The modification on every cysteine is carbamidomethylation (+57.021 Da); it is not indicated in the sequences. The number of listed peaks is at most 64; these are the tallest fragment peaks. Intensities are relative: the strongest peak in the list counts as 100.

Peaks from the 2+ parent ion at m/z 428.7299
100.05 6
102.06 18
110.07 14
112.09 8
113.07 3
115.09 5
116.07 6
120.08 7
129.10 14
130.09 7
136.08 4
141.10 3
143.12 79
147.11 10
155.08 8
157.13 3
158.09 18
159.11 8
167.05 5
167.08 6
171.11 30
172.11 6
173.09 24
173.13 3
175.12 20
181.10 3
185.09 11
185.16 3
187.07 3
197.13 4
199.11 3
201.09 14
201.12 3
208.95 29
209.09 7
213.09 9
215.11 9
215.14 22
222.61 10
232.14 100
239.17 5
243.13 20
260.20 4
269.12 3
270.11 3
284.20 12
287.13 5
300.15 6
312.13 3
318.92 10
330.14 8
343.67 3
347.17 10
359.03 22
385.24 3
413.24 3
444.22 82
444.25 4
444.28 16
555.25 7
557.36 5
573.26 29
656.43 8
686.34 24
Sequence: GLLEPDGR - high, 99%
Modified residues: none
Matched intensity: 65%
Bond coverage: 6 of 7
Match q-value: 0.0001
Taxon: Brugia malayi
Precursor neutral mass: 855.445 Da
Explained peaks:
imm(E) 102.06
imm(R-NH3) 112.09
a2 143.12
y1-NH3 158.09
b2 171.11
y1 175.12
internal PD-CO 185.09
internal PD 213.09
y2-NH3 215.11
internal LE-CO 215.14
y4^2 222.61
y2 232.14
internal LE 243.13
internal PDG 270.11
b3 284.20
y5^2 287.13
y3-NH3 330.14
y6^2 343.67
y3 347.17
a4 385.24
b4 413.24
y4 444.22
y5-H2O 555.25
y5 573.26
y6 686.34

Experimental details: Source species: Brugia malayi. The protein sample was treated with trypsin for digestion. MS used: Q Exactive.